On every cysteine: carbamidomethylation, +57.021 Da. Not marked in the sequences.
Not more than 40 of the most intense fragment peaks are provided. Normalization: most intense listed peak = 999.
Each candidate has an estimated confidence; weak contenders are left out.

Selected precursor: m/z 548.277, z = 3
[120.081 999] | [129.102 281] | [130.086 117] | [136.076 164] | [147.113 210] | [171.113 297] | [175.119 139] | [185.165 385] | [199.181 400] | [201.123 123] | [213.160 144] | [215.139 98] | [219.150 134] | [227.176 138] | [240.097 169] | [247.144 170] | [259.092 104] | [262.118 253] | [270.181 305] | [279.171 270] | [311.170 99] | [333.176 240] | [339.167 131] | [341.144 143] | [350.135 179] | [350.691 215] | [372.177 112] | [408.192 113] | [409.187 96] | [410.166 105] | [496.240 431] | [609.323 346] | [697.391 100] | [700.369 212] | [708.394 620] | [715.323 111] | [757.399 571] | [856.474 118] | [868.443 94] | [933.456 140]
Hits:
* FNFPENSVVLYGEK - very high, 99%
Mods: none; Elemental formula: C77H111N17O23; Calculated mass: 1641.8039 Da; Protein match: 40S ribosomal protein S3 (PSYICH_LOCUS3492, A0A9P0G4L9); Residues: 77-90; Precursor neutral mass: 1641.809 Da
Ions assigned:
immonium F 120.08
y(1)-H2O 129.10
y(1)-NH3 130.09
immonium Y 136.08
y(1) 147.11
b(2) 262.12
y(3) 333.18
internal-PEN 341.14
internal-YGE 350.14
b(3) 409.19
y(4) 496.24
y(5) 609.32
y(6) 708.39

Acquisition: The sample was sourced from Psylliodes chrysocephalus. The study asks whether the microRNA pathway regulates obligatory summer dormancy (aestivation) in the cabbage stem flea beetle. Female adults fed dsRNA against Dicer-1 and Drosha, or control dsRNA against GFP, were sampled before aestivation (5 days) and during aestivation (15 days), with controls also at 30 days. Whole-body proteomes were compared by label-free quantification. The proteins underwent trypsin digestion. These are HCD spectra acquired on Q Exactive.